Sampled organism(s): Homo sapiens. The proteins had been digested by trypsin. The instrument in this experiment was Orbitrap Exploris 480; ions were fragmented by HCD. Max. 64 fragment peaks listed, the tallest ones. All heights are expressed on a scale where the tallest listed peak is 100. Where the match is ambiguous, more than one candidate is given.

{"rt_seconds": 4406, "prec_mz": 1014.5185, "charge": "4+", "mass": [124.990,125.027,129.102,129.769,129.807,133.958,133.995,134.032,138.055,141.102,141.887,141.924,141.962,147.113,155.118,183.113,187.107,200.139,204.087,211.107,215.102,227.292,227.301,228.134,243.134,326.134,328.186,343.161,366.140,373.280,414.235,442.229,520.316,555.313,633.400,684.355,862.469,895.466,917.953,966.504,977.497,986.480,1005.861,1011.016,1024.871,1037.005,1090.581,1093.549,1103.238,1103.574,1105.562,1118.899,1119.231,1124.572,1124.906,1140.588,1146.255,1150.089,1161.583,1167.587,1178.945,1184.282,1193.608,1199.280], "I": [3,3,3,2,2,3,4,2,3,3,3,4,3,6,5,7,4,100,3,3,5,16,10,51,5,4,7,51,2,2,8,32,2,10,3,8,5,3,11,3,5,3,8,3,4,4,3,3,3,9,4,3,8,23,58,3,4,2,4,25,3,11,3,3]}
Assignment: NIDVLEGNEQFINAAKIITHPNFNGNTLDNDIM[Oxidation]LIK (0.99)
PTMs: oxidation on M33 | Molecular formula: C178H284N48O58S | Explained intensity: 75% | Bond coverage: 18 of 35 | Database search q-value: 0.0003 | Taxon: Sus scrofa | Measured neutral mass: 4054.045 Da | Specificity: one end was not made by the enzyme
Interpreted peaks:
129.10: y1-H2O
147.11: y1
187.11: int. DV-CO
200.14: a2
211.11: b2-NH3
215.10: int. DV
228.13: b2
243.13: int. LE
326.13: b3-NH3
328.19: int. IDV
343.16: b3
373.28: y3
414.24: a4
442.23: b4
520.32: y4
555.31: b5
633.40: y5
684.36: b6
862.47: y7
917.95: y16++
977.50: y8
986.48: y17++
1037.01: y18++
1090.58: y9
1093.55: y19++
1105.56: y29+++
1124.57: y30+++
1124.91: y30+++ isotope
1150.09: y20++
1167.59: y31+++